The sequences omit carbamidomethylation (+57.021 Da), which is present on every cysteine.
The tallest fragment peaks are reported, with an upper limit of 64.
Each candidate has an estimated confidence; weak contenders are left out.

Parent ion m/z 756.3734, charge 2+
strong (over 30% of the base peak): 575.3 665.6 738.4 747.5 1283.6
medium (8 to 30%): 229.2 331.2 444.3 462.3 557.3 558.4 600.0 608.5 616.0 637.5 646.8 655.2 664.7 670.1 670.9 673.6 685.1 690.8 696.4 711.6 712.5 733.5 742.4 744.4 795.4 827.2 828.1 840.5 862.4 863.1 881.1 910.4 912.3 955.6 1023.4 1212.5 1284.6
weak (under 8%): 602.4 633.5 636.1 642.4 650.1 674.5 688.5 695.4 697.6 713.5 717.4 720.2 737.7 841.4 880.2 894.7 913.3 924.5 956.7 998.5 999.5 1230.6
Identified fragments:
738.4,y7
795.4,y8
910.4,y9
1023.4,y10
602.4,b5
717.4,b6
1212.5,b11
1283.6,b12
642.4,b12^2
690.8,b13^2
720.2,y7-H2O
229.2,y2 or b2-H2O
747.5,precursor-H2O^2
1284.6,b12 M+1
Best candidate: FVEILDGGHEDAPL (secure)
Modified residues: none; Precursor mass error: +1.2 ppm; Matched intensity: 32%; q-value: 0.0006; Taxon: Homo sapiens; Residues whose order the peaks leave open: F1-I4, G8-D11

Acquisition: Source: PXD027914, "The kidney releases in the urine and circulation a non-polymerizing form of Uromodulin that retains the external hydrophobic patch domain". The specimen is from Homo sapiens. Sample conditions: method: Orbitrap Fusion Lumos, chymotrypsin digest, CID. The protein sample was treated with chymotrypsin for digestion. The peptide ions were fragmented by CID. Fragment tolerance: 0.5 m/z.